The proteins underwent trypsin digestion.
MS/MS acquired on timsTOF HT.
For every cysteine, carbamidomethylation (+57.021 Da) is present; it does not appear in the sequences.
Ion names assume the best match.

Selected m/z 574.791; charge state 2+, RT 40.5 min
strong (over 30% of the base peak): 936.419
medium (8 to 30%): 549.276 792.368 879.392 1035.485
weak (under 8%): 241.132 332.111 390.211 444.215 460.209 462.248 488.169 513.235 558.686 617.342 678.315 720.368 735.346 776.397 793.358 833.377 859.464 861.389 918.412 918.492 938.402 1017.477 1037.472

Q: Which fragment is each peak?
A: 462.248 = y3, 549.276 = y4, 678.315 = y5, 735.346 = y6, 792.368 = y7, 879.392 = y8, 936.419 = y9, 1035.485 = y10, 861.389 = y8-H2O, 918.412 = y9-H2O, 1017.477 = y10-H2O

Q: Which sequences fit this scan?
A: LVGSGGESTWR [confident, 99%]

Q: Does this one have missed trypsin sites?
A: No missed sites.